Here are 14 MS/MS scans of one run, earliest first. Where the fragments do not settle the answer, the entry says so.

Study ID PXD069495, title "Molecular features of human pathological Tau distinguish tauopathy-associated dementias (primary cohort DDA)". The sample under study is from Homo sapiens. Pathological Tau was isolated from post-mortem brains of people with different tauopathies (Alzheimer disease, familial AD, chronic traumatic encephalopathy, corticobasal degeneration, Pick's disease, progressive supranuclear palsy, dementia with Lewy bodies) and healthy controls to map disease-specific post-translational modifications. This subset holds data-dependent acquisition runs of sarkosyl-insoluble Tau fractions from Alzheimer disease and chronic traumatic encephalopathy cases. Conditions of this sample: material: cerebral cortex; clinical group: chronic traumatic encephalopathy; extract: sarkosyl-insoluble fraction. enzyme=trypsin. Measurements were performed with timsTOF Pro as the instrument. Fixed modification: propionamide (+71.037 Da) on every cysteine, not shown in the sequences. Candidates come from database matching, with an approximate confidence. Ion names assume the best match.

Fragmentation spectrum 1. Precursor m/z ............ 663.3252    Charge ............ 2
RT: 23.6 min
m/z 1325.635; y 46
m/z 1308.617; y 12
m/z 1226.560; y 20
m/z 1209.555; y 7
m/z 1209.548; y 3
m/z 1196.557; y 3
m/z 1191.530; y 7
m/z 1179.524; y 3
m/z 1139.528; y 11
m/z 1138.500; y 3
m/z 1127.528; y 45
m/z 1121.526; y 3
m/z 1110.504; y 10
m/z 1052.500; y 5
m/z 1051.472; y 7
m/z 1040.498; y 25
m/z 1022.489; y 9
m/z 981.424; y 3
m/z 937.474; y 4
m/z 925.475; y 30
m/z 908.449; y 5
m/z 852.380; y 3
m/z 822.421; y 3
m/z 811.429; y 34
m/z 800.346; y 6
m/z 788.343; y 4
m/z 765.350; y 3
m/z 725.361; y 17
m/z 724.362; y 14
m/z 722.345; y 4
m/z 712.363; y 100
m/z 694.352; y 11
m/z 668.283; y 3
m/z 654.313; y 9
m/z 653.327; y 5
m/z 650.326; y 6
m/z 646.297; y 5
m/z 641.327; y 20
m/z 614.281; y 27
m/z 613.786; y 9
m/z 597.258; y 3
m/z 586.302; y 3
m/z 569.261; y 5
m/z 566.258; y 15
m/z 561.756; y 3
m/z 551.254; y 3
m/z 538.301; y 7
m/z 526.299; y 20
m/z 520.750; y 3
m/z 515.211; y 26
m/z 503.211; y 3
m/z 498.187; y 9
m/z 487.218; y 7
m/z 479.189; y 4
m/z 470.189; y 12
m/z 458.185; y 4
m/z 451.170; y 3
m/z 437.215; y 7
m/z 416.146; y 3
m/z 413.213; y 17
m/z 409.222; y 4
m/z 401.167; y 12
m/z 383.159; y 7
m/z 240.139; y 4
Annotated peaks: none
ID: none found
Measured neutral mass: 1324.636 Da

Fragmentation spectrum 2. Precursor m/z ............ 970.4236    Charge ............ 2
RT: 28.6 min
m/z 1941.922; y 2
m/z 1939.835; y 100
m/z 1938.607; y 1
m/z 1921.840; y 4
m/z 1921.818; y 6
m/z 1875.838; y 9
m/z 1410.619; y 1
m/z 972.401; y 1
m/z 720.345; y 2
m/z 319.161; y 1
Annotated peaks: none
ID: no peptide assigned
Measured neutral mass: 1938.833 Da

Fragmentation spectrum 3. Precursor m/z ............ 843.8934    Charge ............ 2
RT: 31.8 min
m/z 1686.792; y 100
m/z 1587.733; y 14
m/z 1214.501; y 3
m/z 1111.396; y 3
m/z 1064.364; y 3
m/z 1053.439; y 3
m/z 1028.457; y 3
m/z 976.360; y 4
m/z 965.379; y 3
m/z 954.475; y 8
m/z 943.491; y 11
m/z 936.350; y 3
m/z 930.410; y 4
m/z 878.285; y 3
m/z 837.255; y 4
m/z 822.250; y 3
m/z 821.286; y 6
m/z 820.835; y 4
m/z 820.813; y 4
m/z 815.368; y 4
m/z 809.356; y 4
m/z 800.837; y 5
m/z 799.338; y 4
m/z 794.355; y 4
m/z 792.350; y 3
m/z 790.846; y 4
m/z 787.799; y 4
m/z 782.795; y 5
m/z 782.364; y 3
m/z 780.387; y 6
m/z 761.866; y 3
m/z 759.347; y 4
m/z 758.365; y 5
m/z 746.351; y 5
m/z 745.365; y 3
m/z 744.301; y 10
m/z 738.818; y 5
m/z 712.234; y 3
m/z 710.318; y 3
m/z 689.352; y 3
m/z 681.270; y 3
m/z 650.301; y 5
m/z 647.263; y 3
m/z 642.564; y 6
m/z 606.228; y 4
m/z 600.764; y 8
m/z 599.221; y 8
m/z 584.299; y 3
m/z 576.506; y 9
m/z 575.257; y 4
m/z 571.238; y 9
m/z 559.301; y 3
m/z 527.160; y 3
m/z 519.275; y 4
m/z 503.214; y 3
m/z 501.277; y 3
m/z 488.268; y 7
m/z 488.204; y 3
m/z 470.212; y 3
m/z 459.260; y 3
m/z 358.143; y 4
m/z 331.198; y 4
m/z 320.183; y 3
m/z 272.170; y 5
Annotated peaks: none
ID: none found
Measured neutral mass: 1685.772 Da

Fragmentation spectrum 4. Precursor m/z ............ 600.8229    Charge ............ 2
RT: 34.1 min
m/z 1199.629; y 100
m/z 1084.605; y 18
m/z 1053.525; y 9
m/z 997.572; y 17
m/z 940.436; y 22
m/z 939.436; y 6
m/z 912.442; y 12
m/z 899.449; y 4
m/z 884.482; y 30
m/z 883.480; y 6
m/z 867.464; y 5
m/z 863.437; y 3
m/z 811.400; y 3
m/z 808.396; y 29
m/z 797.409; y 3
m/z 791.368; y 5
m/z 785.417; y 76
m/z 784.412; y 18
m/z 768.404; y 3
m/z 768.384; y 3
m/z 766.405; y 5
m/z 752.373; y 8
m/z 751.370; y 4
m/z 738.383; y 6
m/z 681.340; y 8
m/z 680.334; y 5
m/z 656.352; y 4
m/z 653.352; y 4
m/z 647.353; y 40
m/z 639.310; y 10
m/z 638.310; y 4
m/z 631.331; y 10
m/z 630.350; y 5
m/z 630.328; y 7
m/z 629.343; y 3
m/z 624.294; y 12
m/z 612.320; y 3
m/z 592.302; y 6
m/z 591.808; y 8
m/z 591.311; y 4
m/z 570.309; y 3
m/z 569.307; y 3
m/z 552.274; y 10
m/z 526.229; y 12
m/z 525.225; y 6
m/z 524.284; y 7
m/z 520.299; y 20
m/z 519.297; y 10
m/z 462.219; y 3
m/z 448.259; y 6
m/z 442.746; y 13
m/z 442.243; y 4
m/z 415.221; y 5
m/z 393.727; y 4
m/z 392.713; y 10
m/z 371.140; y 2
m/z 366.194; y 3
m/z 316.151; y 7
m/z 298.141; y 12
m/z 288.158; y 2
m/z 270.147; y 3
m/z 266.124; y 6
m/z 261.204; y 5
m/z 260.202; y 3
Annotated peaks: none
ID: unknown
Measured neutral mass: 1199.631 Da

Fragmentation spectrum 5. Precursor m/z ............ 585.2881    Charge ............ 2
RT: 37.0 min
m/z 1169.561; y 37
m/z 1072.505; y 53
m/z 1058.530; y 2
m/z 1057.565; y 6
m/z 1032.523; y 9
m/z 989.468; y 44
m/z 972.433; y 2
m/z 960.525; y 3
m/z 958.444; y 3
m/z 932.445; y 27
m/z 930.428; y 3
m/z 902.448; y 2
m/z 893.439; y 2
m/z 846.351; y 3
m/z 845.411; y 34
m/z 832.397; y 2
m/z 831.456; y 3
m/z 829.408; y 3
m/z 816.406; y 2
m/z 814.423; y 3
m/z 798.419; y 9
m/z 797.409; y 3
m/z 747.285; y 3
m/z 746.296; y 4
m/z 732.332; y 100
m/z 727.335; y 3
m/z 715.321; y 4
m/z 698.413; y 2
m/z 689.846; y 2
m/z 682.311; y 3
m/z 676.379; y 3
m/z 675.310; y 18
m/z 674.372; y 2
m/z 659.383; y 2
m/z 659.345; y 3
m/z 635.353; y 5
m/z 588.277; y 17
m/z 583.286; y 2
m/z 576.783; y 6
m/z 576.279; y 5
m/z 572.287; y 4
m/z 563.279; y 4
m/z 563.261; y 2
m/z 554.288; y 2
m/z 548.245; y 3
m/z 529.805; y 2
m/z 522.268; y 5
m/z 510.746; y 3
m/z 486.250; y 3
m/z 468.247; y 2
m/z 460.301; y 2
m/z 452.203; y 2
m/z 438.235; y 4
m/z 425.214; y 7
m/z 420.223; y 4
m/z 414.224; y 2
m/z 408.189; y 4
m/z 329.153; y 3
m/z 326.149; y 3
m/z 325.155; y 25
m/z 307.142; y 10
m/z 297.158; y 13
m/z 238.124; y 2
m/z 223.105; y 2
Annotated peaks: none
ID: unidentified
Measured neutral mass: 1168.562 Da

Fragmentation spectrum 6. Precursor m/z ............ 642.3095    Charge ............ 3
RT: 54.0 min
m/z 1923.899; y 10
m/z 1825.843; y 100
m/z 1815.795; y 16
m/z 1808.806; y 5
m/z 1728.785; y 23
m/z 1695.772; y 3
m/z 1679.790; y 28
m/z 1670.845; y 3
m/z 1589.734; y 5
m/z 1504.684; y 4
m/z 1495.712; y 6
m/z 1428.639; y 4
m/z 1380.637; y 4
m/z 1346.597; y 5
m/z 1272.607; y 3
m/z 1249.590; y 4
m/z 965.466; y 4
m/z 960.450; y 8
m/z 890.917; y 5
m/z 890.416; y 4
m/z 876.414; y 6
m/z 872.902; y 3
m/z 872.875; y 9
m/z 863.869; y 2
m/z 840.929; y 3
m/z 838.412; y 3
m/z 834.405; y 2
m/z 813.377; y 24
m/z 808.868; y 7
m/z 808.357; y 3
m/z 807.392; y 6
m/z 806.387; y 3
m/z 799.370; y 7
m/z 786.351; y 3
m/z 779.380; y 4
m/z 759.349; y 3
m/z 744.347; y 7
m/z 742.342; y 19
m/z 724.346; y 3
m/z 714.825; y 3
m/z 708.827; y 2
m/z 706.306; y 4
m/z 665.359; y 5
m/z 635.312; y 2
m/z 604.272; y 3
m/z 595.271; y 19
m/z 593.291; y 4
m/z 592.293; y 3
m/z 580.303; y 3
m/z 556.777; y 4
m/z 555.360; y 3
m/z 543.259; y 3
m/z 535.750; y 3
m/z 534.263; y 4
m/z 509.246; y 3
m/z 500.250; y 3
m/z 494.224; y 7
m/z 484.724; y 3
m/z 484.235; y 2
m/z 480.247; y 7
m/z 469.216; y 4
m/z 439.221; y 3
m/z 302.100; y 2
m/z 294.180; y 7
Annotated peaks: none
ID: not identified
Measured neutral mass: 1923.907 Da

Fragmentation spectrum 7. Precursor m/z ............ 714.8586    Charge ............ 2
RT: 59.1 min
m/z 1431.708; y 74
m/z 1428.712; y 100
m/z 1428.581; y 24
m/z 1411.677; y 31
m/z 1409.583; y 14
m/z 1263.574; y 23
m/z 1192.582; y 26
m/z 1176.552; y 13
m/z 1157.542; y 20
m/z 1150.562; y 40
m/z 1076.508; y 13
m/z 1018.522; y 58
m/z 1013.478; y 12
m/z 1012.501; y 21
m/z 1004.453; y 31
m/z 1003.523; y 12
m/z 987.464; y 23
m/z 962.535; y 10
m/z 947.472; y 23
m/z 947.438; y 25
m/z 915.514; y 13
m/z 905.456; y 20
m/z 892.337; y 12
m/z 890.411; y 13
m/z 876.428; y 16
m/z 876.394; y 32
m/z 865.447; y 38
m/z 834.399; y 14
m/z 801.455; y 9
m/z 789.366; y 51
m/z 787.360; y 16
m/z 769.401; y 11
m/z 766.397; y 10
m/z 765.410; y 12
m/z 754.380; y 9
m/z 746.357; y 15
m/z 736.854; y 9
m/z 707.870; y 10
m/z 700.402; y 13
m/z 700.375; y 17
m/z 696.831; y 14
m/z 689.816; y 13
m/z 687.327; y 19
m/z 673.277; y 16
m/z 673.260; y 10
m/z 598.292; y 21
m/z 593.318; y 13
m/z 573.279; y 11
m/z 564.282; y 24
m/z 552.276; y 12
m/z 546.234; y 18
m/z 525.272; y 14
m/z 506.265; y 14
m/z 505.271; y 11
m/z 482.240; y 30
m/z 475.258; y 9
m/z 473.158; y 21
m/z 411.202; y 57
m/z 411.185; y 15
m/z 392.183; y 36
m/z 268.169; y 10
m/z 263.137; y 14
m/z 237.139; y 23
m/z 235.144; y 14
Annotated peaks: none
ID: unassigned
Measured neutral mass: 1427.703 Da

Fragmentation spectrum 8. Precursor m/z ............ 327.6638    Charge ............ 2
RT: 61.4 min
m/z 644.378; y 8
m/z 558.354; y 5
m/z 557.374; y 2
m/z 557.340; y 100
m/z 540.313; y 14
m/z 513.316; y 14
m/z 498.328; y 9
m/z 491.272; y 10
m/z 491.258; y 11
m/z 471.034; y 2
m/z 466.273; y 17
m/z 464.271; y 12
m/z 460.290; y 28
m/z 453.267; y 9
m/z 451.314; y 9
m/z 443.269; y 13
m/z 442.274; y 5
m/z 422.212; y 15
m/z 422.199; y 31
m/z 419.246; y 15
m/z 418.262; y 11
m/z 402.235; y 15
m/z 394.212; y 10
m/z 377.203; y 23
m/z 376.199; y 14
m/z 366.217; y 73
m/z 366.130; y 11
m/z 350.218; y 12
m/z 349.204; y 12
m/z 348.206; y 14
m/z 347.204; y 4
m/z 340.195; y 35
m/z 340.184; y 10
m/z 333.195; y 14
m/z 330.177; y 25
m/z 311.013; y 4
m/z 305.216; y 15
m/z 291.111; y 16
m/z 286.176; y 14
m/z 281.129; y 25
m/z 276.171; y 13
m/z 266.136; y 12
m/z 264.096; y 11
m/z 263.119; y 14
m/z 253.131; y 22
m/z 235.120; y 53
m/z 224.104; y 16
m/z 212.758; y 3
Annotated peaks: none
ID: unknown
Measured neutral mass: 653.313 Da

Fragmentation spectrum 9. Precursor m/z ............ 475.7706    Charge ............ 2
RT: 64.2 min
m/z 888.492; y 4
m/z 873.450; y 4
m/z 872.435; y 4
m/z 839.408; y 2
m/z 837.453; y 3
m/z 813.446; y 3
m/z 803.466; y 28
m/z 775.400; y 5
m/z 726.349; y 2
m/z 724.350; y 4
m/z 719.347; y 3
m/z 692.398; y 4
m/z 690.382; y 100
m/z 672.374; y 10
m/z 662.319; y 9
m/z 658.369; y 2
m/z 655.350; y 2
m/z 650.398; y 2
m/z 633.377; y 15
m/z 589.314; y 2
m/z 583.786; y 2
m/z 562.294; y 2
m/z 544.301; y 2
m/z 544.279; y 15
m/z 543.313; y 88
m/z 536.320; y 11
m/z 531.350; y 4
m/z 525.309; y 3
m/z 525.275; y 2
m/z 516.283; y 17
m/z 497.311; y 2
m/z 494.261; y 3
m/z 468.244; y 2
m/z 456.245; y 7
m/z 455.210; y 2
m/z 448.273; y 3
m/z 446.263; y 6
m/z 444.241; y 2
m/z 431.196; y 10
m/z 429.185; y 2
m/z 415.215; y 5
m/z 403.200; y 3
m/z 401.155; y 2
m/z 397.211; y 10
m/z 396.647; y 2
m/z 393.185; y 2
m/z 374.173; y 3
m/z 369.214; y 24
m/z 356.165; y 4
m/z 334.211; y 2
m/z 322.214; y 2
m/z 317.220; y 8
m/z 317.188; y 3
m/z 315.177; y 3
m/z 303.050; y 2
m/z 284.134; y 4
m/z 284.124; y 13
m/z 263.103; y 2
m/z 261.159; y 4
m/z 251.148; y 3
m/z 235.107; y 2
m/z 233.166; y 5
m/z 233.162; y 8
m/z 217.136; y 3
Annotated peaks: 317.22: y3 +GIK, 446.26: y4 +E, 543.31: y5 +P, 690.38: y6 +F, 803.47: y7 +L, 261.16: b2 +FL, 672.37: y6-H2O, 233.17: a2, 284.12: internal PEG, 374.17: internal FPE, 397.21: internal PEGI
ID: FLFPEGIK
Conf.: very likely
Next best: none
Measured neutral mass: 949.527 Da
Order not fixed by the main ion series: G6-K8

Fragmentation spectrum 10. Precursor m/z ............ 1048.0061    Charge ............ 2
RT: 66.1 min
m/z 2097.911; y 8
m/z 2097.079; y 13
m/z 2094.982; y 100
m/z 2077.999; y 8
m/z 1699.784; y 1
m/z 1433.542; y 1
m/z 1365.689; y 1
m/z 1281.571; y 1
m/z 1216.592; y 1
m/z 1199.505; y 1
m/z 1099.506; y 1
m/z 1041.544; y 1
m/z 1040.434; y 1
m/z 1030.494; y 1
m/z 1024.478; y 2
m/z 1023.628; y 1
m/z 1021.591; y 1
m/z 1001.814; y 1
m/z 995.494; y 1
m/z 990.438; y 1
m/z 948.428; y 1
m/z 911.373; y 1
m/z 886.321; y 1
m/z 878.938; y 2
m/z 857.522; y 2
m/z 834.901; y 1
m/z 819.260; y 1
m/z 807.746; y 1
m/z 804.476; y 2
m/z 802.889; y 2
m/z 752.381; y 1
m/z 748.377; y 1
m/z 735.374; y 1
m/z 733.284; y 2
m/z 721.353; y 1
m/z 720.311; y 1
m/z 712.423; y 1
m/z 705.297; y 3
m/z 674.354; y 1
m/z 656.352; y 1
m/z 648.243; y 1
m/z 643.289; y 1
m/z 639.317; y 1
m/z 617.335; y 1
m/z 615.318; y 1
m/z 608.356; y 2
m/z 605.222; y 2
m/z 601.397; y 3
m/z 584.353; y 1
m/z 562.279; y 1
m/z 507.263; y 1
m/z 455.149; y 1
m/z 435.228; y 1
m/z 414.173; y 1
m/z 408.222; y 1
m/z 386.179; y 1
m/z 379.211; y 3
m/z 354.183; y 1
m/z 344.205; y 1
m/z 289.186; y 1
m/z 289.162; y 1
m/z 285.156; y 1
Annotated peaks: none
ID: not identified
Measured neutral mass: 2093.998 Da

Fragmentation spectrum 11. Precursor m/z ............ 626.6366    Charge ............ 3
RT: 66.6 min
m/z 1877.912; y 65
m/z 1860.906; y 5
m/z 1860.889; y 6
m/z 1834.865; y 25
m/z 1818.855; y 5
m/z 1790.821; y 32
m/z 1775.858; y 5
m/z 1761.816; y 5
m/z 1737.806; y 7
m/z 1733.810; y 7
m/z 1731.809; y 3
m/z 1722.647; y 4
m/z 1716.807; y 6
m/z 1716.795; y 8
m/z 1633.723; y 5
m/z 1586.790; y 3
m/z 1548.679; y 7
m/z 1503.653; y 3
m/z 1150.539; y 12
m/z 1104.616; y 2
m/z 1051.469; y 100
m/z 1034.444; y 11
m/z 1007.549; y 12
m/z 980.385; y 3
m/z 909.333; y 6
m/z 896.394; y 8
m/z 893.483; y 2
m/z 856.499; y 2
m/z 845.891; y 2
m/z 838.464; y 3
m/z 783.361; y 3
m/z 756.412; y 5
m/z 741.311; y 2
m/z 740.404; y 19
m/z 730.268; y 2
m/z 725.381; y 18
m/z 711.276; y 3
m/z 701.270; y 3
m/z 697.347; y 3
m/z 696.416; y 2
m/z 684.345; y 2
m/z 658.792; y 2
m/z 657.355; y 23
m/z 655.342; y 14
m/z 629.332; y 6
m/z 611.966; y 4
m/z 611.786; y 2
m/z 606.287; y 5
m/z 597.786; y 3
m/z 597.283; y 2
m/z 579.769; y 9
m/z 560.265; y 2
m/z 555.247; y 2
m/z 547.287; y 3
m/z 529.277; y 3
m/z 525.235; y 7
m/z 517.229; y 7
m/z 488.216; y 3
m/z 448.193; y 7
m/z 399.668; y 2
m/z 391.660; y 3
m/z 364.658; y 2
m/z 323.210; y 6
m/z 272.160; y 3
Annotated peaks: none
ID: no reliable match
Measured neutral mass: 1876.888 Da

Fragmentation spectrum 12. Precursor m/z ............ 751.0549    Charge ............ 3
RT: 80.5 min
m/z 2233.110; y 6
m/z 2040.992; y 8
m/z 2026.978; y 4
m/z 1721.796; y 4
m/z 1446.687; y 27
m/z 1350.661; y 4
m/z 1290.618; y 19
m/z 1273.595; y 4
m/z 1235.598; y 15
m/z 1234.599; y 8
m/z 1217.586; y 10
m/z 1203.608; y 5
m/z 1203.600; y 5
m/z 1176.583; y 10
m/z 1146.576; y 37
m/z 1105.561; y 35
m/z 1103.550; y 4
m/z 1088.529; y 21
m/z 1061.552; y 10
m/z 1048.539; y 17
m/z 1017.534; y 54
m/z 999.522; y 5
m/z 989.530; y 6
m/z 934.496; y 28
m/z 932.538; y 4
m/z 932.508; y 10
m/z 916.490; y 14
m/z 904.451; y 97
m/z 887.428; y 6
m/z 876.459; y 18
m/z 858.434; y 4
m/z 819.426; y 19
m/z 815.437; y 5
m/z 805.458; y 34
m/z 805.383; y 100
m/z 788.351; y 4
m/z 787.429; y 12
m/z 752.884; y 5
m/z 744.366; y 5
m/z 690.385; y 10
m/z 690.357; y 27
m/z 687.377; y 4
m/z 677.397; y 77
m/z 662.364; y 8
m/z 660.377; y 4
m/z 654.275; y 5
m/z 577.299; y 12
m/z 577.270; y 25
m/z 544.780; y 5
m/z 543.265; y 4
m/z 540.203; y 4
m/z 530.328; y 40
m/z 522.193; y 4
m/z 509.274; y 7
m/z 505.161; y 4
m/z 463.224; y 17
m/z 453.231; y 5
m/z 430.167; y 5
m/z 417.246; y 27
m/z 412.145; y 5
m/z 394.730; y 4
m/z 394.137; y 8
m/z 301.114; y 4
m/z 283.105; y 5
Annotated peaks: none
ID: not identified
Measured neutral mass: 2250.143 Da

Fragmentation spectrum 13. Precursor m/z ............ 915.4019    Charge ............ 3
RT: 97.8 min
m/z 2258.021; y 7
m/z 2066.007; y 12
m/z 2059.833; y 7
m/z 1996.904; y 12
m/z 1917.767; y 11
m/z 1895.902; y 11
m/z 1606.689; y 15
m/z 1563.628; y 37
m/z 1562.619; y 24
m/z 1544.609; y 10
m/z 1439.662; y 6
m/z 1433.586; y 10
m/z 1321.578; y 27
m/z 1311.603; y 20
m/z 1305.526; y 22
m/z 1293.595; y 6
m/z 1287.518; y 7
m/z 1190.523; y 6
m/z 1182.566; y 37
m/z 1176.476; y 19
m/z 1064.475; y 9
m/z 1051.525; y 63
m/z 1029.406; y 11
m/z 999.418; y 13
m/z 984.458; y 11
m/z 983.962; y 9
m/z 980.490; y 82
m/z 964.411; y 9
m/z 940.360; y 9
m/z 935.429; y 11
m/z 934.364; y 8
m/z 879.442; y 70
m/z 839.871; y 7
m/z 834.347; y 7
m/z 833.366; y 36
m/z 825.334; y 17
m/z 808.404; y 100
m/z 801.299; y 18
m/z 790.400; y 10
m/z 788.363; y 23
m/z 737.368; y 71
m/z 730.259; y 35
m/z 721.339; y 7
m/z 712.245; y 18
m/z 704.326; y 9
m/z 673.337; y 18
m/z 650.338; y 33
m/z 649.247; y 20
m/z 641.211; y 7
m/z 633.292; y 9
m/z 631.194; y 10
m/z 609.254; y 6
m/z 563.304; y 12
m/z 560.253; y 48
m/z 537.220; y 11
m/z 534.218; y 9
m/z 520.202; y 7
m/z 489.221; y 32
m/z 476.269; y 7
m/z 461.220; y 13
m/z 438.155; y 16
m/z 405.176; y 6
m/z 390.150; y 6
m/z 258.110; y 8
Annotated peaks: none
ID: none found
Measured neutral mass: 2743.184 Da

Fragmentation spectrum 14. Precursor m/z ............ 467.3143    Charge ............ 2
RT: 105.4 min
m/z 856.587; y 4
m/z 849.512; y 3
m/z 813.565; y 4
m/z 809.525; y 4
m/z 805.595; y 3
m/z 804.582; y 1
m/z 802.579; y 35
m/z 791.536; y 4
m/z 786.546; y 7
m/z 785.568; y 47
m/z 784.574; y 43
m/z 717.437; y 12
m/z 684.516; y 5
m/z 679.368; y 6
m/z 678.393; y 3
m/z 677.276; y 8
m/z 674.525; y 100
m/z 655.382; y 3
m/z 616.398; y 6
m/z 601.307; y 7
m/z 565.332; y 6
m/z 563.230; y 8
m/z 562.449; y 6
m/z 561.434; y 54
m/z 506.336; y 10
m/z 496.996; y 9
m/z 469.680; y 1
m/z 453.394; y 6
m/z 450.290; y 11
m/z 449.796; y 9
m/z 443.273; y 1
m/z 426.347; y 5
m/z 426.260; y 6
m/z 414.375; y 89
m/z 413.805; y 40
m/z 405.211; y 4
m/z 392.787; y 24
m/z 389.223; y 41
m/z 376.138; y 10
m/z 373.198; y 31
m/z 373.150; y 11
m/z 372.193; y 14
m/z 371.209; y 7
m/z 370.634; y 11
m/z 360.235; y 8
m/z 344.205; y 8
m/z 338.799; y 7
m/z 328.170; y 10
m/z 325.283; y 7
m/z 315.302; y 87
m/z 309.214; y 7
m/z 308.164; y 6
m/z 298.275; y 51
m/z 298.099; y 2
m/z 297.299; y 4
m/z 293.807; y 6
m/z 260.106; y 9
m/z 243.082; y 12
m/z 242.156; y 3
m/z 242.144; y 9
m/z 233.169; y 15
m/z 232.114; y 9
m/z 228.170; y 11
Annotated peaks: none
ID: unknown
Measured neutral mass: 932.614 Da